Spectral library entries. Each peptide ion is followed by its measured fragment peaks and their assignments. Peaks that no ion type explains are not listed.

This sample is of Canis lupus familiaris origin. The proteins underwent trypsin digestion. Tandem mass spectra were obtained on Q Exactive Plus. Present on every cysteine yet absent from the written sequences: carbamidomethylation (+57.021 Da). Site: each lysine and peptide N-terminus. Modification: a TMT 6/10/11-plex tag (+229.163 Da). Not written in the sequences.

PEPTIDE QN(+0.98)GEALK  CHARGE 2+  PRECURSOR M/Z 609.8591
230.170	100	whole tag
258.110	2	int. GEA
302.098	3	int. N(+0.98)GE
330.234	12	a1
358.228	17	b1
373.136	2	int. N(+0.98)GEA
376.276	36	y1
473.256	35	b2
489.359	10	y2
530.277	5	b3
560.396	12	y3
600.853	3	parent-H2O²⁺
601.348	4	parent-NH3²⁺
631.325	7	a4
659.320	26	b4
689.433	2	y4
702.359	3	a5
730.356	18	b5
746.460	24	y5
843.443	10	b6
Confidence in the match: confident

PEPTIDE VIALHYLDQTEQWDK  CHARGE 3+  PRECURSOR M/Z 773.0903
101.071	13	imm Q
102.055	5	imm E
110.072	100	imm H
136.076	53	imm Y
159.092	6	imm W
201.123	5	int. LD-CO
229.118	4	int. LD
230.170	61	whole tag
301.243	4	a1
329.239	11	b1
376.276	42	y1
382.255	38	b5²⁺
442.321	5	b2
463.788	12	b6²⁺
491.303	12	y2
513.359	29	b3
520.330	5	b7²⁺
577.842	15	b8²⁺
626.444	48	b4
641.868	5	b9²⁺
677.382	11	y3
683.386	8	b10-H2O²⁺
735.510	3	a5
763.509	9	b5
788.411	4	y4-NH3
934.483	7	y5
1035.524	6	y6
1278.605	3	y8
Confidence in the match: confident

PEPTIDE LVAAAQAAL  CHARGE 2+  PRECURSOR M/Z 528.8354
101.071	31	imm Q
132.102	17	y1
203.139	9	y2
230.170	78	whole tag
271.139	3	int. AAQ
315.259	10	a1
343.254	26	b1
414.331	2	a2
442.323	17	b2
513.360	43	b3
556.399	3	a4
584.397	100	b4
627.442	3	a5
655.434	40	b5
755.500	3	a6
783.493	15	b6
854.526	3	b7
Confidence in the match: confident

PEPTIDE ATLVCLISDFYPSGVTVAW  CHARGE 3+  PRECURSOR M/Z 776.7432
120.081	89	imm F
133.043	52	imm C(cam)
136.076	85	imm Y
159.092	41	imm W
205.097	70	y1
224.103	24	int. PSG-H2O
230.170	58	whole tag
242.113	31	int. PSG
276.134	32	y2
301.206	15	b1
341.182	33	int. PSGV
350.133	11	int. SDF
402.255	22	b2
442.230	14	int. PSGVT
515.339	60	b3
614.407	84	b4
746.438	12	a5
774.438	100	b5
887.521	68	b6
1000.612	23	b7
1202.660	28	b9
Confidence in the match: confident